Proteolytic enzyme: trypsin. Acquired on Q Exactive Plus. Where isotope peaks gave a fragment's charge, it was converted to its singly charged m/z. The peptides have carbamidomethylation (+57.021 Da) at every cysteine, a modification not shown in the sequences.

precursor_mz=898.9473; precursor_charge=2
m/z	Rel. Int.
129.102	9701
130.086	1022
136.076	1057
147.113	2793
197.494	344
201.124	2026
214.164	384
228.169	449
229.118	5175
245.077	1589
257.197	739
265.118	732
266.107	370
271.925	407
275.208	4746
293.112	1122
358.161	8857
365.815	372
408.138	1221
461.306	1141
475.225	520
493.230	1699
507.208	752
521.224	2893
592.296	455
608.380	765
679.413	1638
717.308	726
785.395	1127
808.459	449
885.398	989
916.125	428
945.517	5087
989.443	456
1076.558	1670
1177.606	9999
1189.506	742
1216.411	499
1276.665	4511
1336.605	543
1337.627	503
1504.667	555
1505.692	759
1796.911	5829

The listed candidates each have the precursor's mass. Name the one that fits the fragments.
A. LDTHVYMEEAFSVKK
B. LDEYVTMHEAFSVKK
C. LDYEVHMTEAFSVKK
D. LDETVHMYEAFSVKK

B
Count the b and y ions that match: 10 for A, 16 for B, 13 for C and 11 for D.

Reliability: 0.99
Ions assigned: 129.102 (y1-18), 130.086 (y1-17), 136.076 (Imm-Y), 147.113 (y1), 201.124 (a2), 228.169 (VK internal), 229.118 (b2), 245.077 (DE internal), 257.197 (y2-18), 265.118 (EY-28 internal), 275.208 (y2), 293.112 (EY internal), 358.161 (b3), 408.138 (DEY internal), 461.306 (y4), 493.230 (a4), 507.208 (DEYV internal), 521.224 (b4), 608.380 (y5), 679.413 (y6), 808.459 (y7), 945.517 (y8), 989.443 (b8), 1076.558 (y9), 1177.606 (y10), 1189.506 (b10), 1276.665 (y11), 1336.605 (b11), 1504.667 (b13-18)